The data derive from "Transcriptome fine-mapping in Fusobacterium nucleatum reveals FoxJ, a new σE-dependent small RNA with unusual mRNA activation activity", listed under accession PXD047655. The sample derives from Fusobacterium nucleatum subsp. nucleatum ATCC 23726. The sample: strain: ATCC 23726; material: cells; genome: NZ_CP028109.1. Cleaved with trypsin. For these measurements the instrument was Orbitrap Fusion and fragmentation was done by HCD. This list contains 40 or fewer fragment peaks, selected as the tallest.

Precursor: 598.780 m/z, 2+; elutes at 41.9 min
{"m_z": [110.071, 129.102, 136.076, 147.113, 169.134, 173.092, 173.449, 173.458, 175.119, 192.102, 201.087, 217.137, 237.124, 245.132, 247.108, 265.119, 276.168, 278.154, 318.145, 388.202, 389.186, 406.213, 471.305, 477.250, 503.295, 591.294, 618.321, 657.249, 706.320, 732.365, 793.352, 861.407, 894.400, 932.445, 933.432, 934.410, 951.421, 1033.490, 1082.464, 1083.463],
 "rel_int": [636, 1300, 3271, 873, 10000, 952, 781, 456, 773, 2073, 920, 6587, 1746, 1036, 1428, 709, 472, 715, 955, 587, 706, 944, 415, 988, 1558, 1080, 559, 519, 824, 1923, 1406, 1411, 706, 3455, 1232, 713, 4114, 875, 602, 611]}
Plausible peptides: {"YTAENDLNTR": "99%"}
Modified residues: none | Formula: C49H77N15O20 | Cleavages seen: 8 of 9 | Protein's organism: Fusobacterium nucleatum | Neutral mass: 1195.545 Da
Peak labels:
* 136.076 = immonium Y
* 175.119 = y1
* 237.124 = a2
* 247.108 = b2-18
* 265.119 = b2
* 276.168 = y2
* 318.145 = b3-18
* 503.295 = y4
* 618.321 = y5
* 732.365 = y6
* 861.407 = y7
* 932.445 = y8
* 1033.490 = y9
Likely interfering peptide: LMGTSDNAQMK, 2+, precursor 598.28. Ions: y1 147.113, b2 245.132, y2 278.154, y3 406.213, y4 477.250, y5 591.294, y6 706.320, y7 793.352, y8 894.400, y9 951.421, y10 1082.464